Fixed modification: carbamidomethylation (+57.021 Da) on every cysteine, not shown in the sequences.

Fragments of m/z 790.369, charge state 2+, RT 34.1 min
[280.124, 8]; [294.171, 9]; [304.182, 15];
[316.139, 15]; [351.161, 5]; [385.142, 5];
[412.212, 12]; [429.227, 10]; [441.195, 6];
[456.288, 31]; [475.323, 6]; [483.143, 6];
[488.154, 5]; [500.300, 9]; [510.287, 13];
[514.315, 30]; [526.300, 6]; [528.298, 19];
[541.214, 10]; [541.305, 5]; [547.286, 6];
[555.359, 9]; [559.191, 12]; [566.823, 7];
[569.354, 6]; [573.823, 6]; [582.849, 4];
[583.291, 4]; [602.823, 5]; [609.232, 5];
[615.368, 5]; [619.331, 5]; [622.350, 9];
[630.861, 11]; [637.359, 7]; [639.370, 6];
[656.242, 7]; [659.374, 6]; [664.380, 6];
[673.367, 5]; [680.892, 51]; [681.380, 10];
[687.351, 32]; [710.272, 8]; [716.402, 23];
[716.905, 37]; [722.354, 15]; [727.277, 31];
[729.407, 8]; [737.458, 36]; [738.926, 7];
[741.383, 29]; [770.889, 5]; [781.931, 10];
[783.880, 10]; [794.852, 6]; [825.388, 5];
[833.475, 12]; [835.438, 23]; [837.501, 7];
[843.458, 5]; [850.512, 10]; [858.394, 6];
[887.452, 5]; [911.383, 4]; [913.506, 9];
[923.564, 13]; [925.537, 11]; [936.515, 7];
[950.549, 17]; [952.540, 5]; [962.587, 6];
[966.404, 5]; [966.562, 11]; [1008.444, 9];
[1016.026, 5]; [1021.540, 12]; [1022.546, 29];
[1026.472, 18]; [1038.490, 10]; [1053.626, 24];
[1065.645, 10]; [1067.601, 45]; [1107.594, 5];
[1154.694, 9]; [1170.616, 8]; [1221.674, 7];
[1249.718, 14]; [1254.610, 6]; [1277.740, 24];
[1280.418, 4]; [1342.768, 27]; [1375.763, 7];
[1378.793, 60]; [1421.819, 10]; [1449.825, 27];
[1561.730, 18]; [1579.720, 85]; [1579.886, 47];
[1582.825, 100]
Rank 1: EADDGASVIS(ph)VPLAR [90%]
Modified residues: phosphorylation on S10
Chemical formula: C63H107N18O27P
Calculated monoisotopic mass: 1578.7291 Da
Matched intensity: 22%
Organism: Periconia digitata
Neutral mass: 1578.723 Da
Assigned peaks: 456.288 = y4, 488.154 = b5, 555.359 = y5, 559.191 = b6, 722.354 = y6, 727.277 = b8-H2O, 737.458 = y7-H3PO4, 741.383 = precursor-H3PO4++, 835.438 = y7, 858.394 = b9, 923.564 = y9-H3PO4, 1021.540 = y9, 1026.472 = b11-H3PO4, 1579.720 = precursor

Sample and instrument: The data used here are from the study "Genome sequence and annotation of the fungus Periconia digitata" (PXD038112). The sample material stems from Periconia digitata. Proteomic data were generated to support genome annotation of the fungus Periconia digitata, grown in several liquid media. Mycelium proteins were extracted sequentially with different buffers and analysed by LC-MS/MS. Experimental condition: strain: Y3 (CNCM I-4278); material: mycelium. Cleaved with trypsin. Recorded on timsTOF Pro.